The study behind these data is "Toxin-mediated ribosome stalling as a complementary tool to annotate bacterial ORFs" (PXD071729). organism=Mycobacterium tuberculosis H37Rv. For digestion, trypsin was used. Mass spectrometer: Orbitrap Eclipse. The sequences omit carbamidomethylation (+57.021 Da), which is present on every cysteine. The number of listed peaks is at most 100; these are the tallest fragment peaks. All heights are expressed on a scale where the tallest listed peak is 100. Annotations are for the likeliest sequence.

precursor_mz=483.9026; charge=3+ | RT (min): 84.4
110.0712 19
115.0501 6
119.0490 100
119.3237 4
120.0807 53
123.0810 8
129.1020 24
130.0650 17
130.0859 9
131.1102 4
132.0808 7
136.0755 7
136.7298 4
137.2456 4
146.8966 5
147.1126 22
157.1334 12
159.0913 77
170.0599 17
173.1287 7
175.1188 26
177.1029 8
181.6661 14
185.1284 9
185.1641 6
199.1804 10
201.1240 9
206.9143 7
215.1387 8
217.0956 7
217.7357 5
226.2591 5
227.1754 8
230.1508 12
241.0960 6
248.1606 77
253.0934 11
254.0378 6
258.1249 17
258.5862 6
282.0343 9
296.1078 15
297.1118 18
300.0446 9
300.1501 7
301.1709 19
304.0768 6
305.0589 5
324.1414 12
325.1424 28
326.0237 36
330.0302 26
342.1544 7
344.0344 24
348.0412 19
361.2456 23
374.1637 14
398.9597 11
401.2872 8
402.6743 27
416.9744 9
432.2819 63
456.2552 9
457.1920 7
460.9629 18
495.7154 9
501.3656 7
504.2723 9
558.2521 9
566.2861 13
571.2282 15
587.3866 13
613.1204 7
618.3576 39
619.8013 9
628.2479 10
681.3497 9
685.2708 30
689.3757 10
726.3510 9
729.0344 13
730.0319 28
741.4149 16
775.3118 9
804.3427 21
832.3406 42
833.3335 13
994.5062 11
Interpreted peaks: 110.07 immonium H, 115.05 b2, 120.08 immonium F, 129.10 y1-H2O, 130.09 y1-NH3, 147.11 y1, 159.09 immonium W, 230.15 y2-H2O, 248.16 y2, 301.17 y5-NH3++, 342.15 GFH internal, 361.25 y3, 432.28 y4, 566.29 y10++, 571.23 b6, 618.36 y5, 628.25 b7, 685.27 b8, 804.34 a9, 832.34 b9, 994.51 y9
Best hit: GGGFHDGGFWAITK
Confidence: confident
Monoisotopic mass: 1448.6837 Da
Share of listed intensity explained: 41%
Cleavages seen: 11 of 13
Protein's organism: Mycobacterium tuberculosis
Measured neutral mass: 1448.686 Da